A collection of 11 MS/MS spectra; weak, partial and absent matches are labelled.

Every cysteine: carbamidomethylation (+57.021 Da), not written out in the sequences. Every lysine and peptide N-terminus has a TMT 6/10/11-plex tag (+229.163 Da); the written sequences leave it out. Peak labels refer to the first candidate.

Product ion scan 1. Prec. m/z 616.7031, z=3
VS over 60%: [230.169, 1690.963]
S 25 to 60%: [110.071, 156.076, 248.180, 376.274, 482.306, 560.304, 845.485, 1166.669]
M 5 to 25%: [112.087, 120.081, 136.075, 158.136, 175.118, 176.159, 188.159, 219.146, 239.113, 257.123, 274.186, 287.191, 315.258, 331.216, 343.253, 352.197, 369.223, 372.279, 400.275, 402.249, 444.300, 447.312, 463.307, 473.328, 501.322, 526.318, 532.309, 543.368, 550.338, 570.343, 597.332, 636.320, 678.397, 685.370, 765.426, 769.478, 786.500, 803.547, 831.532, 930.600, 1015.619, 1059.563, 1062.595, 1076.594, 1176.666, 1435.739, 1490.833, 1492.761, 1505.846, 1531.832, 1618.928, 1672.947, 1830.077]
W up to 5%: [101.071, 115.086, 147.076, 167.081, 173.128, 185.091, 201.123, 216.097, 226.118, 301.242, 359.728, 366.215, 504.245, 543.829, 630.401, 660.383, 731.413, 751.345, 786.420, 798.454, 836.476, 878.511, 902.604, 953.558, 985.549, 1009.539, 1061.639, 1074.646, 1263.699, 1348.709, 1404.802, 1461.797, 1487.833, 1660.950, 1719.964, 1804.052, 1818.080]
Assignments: y1 +K = 376.274, y2 +S = 463.307, y3 +S = 550.338, y4 +Q = 678.397, y5 +S = 765.426, y6 +L = 878.511, y8 +PS = 1062.595, y11 +VSR = 1404.802, y12 +T = 1505.846, b1 +L = 343.253, b2 +T = 444.300, b3 +V = 543.368, b4 +S = 630.401, b5 +R = 786.500, y4-H2O = 660.383, y12-H2O = 1487.833, b5-NH3 = 769.478, b7-NH3 = 953.558, a1 = 315.258, immonium Q = 101.071, immonium R-NH3 = 112.087, cleaved tag = 230.169
Proposed sequence: LTVSRPSLSQSSK
P(correct): 0.90
Molecular formula: C74[13C]8H144N20[15N]2O25; Mass error: -0.4 ppm

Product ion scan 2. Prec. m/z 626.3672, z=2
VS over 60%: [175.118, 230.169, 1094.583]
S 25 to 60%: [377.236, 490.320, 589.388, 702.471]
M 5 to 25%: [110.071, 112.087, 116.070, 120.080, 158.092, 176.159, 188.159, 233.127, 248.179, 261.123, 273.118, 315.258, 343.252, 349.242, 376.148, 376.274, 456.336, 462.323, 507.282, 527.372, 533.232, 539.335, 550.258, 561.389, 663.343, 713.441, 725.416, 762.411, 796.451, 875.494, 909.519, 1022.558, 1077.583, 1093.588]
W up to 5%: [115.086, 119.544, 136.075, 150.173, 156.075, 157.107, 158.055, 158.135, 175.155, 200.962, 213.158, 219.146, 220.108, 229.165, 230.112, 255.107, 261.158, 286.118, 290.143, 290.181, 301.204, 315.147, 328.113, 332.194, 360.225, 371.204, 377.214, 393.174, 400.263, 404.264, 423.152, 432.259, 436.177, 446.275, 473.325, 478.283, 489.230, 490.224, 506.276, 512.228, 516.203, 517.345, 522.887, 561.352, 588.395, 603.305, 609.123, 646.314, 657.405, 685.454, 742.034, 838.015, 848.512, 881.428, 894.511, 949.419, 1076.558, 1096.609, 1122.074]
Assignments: y1 +R = 175.118, y2 +D = 290.143, y4 +PY = 550.258, y5 +L = 663.343, y6 +V = 762.411, y7 +L = 875.494, b1 +F = 377.236, b2 +L = 490.320, b3 +V = 589.388, b4 +L = 702.471, y1-H2O = 157.107, y1-NH3 = 158.092, y2-NH3 = 273.118, y3-NH3 = 436.177, y4-NH3 = 533.232, y5-NH3 = 646.314, a1 = 349.242, a2 = 462.323, a3 = 561.389, LV internal = 213.158, PY-CO internal = 233.127, PY internal = 261.123, PYD internal = 376.148, LPYD internal = 489.230, immonium R-NH3 = 112.087, immonium F = 120.080, immonium Y = 136.075, cleaved tag = 230.169
Proposed sequence: FLVLPYDR
P(correct): 0.90
Molecular formula: C58[13C]4H95N12[15N]O14; Mass error: -2.2 ppm

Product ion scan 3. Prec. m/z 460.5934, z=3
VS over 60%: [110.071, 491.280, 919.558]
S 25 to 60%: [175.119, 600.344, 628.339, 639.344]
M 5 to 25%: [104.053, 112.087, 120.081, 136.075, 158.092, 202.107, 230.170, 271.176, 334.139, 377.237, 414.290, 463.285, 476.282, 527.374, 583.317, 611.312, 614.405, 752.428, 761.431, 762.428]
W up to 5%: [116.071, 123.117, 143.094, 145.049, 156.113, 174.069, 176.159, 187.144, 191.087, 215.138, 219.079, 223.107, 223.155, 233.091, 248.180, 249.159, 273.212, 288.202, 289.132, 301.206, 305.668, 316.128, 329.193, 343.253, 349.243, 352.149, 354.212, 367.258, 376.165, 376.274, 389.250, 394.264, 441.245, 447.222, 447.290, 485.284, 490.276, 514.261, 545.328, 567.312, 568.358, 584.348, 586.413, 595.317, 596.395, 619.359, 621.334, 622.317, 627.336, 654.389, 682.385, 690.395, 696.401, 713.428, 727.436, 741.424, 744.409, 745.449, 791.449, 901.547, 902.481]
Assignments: y1 +R = 175.119, y2 +L = 288.202, y3 +T = 389.250, y4 +S = 476.282, y5 +Y = 639.344, y6 +I = 752.428, b1 +F = 377.237, b2 +N = 491.280, b3 +H = 628.339, b4 +I = 741.424, y1-NH3 = 158.092, y2-NH3 = 271.176, y5-H2O = 621.334, y5-NH3 = 622.317, b3-NH3 = 611.312, b3-H2O^2 = 305.668, a1 = 349.243, a2 = 463.285, a3 = 600.344, a4 = 713.428, TL-CO internal = 187.144, TL internal = 215.138, YST-H2O internal = 334.139, YST internal = 352.149, immonium H = 110.071, immonium R-NH3 = 112.087, immonium F = 120.081, immonium Y = 136.075, cleaved tag = 230.170
Proposed sequence: FNHIYSTLR
P(correct): 0.99
Molecular formula: C61[13C]4H99N16[15N]O16; Mass error: +1.7 ppm

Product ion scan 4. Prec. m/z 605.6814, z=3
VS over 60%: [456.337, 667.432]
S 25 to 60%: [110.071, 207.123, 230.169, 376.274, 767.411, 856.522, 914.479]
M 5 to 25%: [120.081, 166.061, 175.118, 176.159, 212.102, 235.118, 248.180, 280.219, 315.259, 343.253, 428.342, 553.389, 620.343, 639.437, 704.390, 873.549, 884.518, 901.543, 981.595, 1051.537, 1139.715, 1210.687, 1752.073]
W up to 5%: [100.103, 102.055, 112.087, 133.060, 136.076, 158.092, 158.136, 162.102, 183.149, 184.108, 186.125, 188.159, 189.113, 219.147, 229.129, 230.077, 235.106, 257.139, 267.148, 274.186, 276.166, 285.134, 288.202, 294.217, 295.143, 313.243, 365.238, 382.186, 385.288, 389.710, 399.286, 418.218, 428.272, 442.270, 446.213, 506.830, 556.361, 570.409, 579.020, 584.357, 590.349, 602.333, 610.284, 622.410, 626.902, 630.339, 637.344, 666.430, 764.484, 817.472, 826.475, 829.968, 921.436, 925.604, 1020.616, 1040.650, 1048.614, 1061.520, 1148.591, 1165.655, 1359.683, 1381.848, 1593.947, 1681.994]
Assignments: y1 +K = 376.274, y3 +ED = 620.343, y4 +F = 767.411, y5 +F = 914.479, y6 +H = 1051.537, y7 +P = 1148.591, y9 +PN = 1359.683, b1 +L = 343.253, b2 +I = 456.337, b3 +P = 553.389, b4 +N = 667.432, b5 +P = 764.484, b6 +H = 901.543, b7 +F = 1048.614, y3-H2O = 602.333, b6-NH3 = 884.518, b6-H2O^2 = 442.270, a1 = 315.259, a2 = 428.342, a4 = 639.437, a6 = 873.549, a7 = 1020.616, PN-CO internal = 184.108, PH-CO internal = 207.123, PN internal = 212.102, PH internal = 235.118, HF-CO internal = 257.139, FF-CO internal = 267.148, HF internal = 285.134, FF internal = 295.143, PHF internal = 382.186, PNPH internal = 446.213, immonium E = 102.055, immonium H = 110.071, immonium F = 120.081, cleaved tag = 230.169
Proposed sequence: LIPNPHFFEDK
P(correct): 0.98
Molecular formula: C81[13C]8H133N17[15N]2O21; Mass error: +5.0 ppm

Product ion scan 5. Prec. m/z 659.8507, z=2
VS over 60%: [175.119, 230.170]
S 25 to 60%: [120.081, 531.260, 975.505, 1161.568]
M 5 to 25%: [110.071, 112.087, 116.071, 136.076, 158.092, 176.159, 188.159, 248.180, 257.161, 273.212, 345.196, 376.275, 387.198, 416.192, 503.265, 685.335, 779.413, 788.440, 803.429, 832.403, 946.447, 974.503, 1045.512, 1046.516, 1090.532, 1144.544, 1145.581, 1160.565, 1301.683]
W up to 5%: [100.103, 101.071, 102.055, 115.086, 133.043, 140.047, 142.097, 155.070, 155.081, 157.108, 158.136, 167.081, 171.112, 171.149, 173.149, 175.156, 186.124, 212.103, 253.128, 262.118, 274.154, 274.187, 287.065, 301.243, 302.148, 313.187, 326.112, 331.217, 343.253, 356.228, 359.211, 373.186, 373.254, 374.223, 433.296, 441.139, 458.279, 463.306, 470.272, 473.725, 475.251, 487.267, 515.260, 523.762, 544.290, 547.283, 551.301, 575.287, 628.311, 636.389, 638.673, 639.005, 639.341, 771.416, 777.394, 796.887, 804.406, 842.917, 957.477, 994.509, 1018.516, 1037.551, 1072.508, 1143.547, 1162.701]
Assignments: y1 +R = 175.119, y2 +V = 274.187, y3 +V = 373.254, y7 = 788.440, y9 +GE = 974.503, b1 +D = 345.196, b3 +GE = 531.260, b4 +P = 628.311, b5 +G = 685.335, b6 +F = 832.403, b7 +N = 946.447, b8 +V = 1045.512, y1-H2O = 157.108, y1-NH3 = 158.092, y2-NH3 = 257.161, y3-NH3 = 356.228, y4-NH3 = 470.272, y7-NH3 = 771.416, y9-NH3 = 957.477, a2 = 374.223, a3 = 503.265, a6 = 804.406, PG internal = 155.081, FN internal = 262.118, PGF internal = 302.148, NVV internal = 313.187, PGFN internal = 416.192, PGFNV internal = 515.260, immonium E = 102.055, immonium R-NH3 = 112.087, immonium F = 120.081, cleaved tag = 230.170
Proposed sequence: DGEPGFNVVR
P(correct): 0.98
Molecular formula: C55[13C]4H92N15[15N]O18; Mass error: -0.9 ppm

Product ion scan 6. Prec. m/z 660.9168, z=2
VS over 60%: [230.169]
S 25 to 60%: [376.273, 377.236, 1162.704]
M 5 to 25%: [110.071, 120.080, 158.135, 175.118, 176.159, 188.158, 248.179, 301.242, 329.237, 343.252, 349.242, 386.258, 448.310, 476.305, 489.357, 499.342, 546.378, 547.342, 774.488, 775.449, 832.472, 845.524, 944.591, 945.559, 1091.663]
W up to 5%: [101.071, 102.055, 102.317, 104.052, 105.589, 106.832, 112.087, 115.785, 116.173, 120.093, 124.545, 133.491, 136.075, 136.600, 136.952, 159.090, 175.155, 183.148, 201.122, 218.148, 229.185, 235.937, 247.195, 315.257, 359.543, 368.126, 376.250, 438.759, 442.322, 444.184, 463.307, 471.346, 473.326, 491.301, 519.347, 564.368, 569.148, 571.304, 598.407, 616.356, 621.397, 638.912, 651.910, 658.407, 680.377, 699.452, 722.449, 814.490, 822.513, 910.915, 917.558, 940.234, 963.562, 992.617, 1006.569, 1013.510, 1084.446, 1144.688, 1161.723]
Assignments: y1 +K = 376.273, y2 +I = 489.357, y3 +G = 546.378, y5 +DL = 774.488, y6 +A = 845.524, y7 +V = 944.591, b1 +F = 377.236, b2 +V = 476.305, b3 +A = 547.342, b5 +DL = 775.449, b6 +G = 832.472, b7 +I = 945.559, y2-H2O = 471.346, a1 = 349.242, a2 = 448.310, a3 = 519.347, a7 = 917.558, p-H2O^2 = 651.910, immonium F = 120.080, cleaved tag = 230.169
Proposed sequence: FVADLGIK
P(correct): 0.75
Not ruled out: something else (0.25)

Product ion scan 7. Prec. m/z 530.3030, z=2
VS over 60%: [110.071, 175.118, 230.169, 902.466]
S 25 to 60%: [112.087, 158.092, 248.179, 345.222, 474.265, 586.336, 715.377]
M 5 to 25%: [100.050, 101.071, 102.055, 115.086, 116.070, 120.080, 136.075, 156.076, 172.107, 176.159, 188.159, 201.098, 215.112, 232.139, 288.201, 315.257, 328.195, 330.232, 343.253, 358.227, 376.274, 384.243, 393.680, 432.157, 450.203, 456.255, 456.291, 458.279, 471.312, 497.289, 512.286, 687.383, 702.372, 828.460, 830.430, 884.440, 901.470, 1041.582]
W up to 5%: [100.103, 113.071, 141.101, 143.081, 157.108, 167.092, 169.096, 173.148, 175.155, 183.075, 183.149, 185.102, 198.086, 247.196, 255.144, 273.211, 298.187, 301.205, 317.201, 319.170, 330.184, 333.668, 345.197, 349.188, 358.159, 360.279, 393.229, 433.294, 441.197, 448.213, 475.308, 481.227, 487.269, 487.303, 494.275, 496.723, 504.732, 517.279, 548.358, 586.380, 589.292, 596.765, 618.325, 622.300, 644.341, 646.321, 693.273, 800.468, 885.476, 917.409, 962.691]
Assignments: y1 +R = 175.118, y2 +L = 288.201, y3 +G = 345.222, y4 +E = 474.265, y5 +D = 589.292, y6 +I = 702.372, b1 +Q = 358.227, b2 +I = 471.312, b3 +D = 586.336, b4 +E = 715.377, b6 +GL = 885.476, y1-H2O = 157.108, y1-NH3 = 158.092, y3-NH3 = 328.195, y4-H2O = 456.255, a1 = 330.232, a4 = 687.383, IDE internal = 358.159, immonium Q = 101.071, immonium E = 102.055, immonium R-NH3 = 112.087, cleaved tag = 230.169
Proposed sequence: QIDEGLR
P(correct): 0.85
Not ruled out: something else (0.15)
Molecular formula: C42[13C]4H79N12[15N]O15; Mass error: -0.8 ppm

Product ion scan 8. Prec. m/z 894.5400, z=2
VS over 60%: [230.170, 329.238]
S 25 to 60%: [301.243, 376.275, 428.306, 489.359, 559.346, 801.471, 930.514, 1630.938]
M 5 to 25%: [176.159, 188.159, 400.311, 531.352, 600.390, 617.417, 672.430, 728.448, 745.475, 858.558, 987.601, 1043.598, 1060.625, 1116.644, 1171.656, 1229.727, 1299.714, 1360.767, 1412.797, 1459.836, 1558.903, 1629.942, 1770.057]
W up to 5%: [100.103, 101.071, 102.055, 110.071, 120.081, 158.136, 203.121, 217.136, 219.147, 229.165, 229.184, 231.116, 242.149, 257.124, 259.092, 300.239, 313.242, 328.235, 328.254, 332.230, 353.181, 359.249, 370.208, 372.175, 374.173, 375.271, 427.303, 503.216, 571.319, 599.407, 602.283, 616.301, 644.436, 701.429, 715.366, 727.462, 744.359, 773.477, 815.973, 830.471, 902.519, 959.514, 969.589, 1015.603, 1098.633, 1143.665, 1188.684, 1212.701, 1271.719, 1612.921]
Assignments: -
Proposed sequence: no reliable match

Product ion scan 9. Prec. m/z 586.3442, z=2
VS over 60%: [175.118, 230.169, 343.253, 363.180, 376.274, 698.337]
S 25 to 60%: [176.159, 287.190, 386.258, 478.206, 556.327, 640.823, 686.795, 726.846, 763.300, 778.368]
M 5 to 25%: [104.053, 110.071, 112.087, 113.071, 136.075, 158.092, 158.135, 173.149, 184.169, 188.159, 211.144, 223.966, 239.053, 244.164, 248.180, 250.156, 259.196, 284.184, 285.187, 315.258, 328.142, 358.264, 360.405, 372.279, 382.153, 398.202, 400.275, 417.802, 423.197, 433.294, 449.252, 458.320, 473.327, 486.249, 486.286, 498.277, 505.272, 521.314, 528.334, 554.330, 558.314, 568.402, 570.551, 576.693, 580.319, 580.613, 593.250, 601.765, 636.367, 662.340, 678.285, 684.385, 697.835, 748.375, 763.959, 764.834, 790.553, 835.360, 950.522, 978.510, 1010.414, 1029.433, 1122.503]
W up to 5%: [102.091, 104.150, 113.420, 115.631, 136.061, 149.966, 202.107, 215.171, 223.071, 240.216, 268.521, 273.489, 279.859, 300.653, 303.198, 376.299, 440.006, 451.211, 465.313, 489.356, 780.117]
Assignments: -
Proposed sequence: not identified

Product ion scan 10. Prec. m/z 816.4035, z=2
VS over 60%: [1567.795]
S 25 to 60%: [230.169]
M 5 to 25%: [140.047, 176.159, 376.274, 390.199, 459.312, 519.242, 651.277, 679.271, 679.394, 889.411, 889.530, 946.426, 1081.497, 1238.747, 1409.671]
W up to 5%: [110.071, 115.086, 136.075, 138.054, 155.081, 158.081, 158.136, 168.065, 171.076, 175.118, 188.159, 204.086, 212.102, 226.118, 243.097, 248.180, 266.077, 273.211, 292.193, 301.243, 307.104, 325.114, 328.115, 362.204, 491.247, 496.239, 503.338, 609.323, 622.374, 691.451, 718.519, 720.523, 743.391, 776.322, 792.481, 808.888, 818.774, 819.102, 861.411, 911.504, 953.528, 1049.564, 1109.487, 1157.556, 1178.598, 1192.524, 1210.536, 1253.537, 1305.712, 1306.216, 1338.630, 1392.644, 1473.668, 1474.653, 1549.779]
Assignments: -
Proposed sequence: no peptide assigned

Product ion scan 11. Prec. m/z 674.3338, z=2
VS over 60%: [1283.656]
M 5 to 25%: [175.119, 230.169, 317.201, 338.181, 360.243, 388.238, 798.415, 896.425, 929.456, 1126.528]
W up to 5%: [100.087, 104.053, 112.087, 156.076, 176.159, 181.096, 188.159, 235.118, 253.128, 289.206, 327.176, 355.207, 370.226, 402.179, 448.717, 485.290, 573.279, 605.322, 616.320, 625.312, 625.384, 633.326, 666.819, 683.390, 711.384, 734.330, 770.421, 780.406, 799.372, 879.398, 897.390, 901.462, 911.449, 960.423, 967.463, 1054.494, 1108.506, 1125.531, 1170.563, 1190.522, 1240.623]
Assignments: -
Proposed sequence: unidentified

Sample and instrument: Source species: Nematostella vectensis. Protein cleavage by trypsin. Recorded on Q Exactive.